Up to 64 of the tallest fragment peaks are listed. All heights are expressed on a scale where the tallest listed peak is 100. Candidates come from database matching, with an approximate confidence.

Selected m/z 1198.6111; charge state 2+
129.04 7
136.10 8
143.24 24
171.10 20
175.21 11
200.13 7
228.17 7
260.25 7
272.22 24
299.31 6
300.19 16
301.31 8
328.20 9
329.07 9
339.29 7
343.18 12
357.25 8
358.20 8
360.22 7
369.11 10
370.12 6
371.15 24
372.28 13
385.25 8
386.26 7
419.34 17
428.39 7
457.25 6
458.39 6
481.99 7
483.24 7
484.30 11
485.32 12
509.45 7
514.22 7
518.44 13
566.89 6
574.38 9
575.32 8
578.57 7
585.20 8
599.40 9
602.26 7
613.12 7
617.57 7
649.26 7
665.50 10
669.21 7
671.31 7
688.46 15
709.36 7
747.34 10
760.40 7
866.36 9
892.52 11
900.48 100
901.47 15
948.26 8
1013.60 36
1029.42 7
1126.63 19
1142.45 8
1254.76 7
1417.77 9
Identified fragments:
  136.10 immonium Y
  175.21 y1
  272.22 y2
  419.34 y3
  518.44 y4
  599.40 y5-18
  617.57 y5
  665.50 b6
  671.31 y6-17
  688.46 y6
  709.36 y12^2+
  866.36 b8
  900.48 y8
  901.47 y8 isotope
  1013.60 y9
  1126.63 y10
  1142.45 b10
  1254.76 y11
  1417.77 y12
Best match: LTM(+15.99)STDNSIYQLLPDAVVFPR (0.99)
Formula: C107H170N26O34S; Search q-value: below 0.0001; Measured neutral mass: 2395.208 Da; Stretches of unproven order: L1-D6, N7-S8, P14-D15

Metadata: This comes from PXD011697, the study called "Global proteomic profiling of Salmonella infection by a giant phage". Sample conditions: organism: Salmonella enterica serovar Typhimurium; material: cells; medium: M9CA medium with glucose. Proteins were digested with trypsin. What were the spectra measured on? Orbitrap Fusion Lumos. Fragment masses are of low resolution, good to about 0.5 m/z.